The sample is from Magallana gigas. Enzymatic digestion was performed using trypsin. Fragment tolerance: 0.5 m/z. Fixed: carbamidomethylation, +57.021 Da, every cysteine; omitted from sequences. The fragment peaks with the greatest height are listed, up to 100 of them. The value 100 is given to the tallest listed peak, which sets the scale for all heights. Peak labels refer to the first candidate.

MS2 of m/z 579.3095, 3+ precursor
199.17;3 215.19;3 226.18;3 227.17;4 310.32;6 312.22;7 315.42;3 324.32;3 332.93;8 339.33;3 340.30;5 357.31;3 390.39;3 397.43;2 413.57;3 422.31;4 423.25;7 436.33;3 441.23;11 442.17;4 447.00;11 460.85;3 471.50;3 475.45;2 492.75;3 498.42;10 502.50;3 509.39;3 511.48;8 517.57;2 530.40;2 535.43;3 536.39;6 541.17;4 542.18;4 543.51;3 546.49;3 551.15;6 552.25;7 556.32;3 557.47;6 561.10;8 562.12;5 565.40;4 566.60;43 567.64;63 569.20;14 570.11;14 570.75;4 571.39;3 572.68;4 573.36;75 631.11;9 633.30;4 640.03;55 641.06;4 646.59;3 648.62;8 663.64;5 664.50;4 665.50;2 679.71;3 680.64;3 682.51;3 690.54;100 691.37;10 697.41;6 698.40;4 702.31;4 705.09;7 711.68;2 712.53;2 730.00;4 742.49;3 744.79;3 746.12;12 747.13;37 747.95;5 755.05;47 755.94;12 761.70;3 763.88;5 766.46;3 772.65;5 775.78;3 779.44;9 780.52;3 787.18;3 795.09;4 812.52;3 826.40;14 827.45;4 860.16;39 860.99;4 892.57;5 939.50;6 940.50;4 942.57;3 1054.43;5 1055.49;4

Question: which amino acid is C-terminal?
Lysine, i.e. K.

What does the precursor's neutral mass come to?
1734.907 Da, the result of (m/z minus 1.00728) times 3.

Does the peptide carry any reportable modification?
No, nothing to report.

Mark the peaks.
310.32 y(2) | 357.31 b(3) | 423.25 y(3) | 441.23 b(4)-NH3 | 442.17 b(4)-NH3 isotope | 447.00 y(7)²⁺ | 498.42 y(12)³⁺ | 511.48 y(8)²⁺ | 536.39 y(4) | 569.20 b(5)-H2O | 570.11 b(5)-NH3 | 573.36 parent-H2O³⁺ | 631.11 y(10)-H2O²⁺ | 640.03 y(10)²⁺ | 648.62 b(11)-H2O²⁺ | 690.54 y(11)²⁺ | 747.13 y(12)²⁺ | 779.44 y(6) | 780.52 y(6) isotope | 826.40 b(7)-H2O | 827.45 b(7)-H2O isotope | 892.57 y(7)

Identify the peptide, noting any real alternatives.
QDITEQEIDKLIYK (confidence 99%)